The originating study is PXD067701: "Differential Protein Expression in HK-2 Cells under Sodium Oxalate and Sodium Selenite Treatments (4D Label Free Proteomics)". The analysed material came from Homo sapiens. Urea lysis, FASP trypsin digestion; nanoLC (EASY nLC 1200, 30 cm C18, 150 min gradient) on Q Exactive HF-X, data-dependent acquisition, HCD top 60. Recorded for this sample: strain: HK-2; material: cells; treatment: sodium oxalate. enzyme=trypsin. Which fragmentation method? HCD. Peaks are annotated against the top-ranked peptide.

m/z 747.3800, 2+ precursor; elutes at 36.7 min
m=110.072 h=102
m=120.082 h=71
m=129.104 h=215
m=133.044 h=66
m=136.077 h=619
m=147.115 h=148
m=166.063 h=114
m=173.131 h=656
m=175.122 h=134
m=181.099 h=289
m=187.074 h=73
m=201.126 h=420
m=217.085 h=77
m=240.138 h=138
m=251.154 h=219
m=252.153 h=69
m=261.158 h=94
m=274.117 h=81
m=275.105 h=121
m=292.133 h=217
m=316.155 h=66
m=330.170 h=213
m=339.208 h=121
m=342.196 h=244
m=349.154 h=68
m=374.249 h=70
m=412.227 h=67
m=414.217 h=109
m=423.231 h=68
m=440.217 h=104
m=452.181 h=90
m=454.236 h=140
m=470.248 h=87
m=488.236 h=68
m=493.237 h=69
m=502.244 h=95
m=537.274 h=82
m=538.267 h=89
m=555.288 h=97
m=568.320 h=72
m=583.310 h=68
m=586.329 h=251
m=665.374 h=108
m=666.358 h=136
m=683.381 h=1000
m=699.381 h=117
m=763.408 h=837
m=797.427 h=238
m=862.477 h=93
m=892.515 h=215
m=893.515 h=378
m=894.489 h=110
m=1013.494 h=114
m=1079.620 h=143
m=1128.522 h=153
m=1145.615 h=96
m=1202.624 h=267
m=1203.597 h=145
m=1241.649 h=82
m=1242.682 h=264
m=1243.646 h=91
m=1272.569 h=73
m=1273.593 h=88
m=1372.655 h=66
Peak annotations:
129.10	y1-H2O
136.08	imm Y
147.12	y1
275.11	b2-NH3
292.13	b2
339.21	int. PGAL
349.15	b3
423.23	y8-NH3(2+)
454.24	int. PGALD
537.27	int. PDAVPG
666.36	y6
763.41	y7
862.48	y8
1202.62	y12
First choice: YQGPDAVPGALDYK
Certainty: highly likely
Not ruled out: none close
Modifications: none
Elemental formula: C68H100N16O22
Calculated mass: 1492.7198 Da
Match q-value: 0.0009
Protein: Alpha-actinin-4 (ACTN4, O43707)
Organism: Homo sapiens
Specificity: one end was not made by the enzyme
Residues whose order the peaks leave open: Y1-Q2, P4-A6, G9-Y13